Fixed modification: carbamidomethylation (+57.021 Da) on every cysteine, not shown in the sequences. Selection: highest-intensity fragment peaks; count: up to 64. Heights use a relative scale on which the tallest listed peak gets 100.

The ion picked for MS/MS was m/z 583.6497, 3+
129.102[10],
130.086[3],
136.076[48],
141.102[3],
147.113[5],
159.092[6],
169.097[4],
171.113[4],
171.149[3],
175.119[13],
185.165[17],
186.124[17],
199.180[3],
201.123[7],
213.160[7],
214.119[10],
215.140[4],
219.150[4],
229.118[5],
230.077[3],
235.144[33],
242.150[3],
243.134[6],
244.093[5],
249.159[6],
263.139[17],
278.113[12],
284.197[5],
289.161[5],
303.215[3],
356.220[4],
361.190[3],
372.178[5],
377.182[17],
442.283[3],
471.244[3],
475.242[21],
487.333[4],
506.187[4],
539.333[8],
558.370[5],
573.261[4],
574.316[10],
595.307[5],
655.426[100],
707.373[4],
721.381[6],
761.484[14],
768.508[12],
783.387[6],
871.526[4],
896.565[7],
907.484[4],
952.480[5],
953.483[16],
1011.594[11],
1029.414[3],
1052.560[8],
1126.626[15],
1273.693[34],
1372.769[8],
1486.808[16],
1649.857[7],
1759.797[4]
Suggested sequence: VYNVFDN(+0.98)QLPAALKR, probability 95%
Precursor error: +0.9 ppm; Explained intensity: 63%; Bonds covered: 13 of 14
Assignments:
- y(6), 655.426
- imm. Y, 136.076
- y(11), 1273.693
- a(2), 235.144
- b(3), 377.182
- NV-CO internal, 186.124
- b(2), 263.139
- y(13), 1486.808
- y(10), 1126.626
- y(1), 175.119
- YN internal, 278.113
- y(7), 768.508
- y(9), 1011.594
- NV internal, 214.119
- y(12), 1372.769
- y(14), 1649.857
- y(8), 896.565
- y(5), 558.370
- N(+0.98)Q internal, 244.093
- FDN(+0.98)Q internal, 506.187
- PA internal, 169.097
- y(4), 487.333
- PA-CO internal, 141.102
- y(2), 303.215
- NVF internal, 361.190
- QL internal, 242.150

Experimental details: The sample originates from Arabidopsis thaliana. Protein cleavage by trypsin. Run on Q Exactive HF. Fragment m/z values are singly charged equivalents where a charge could be assigned, and as recorded otherwise.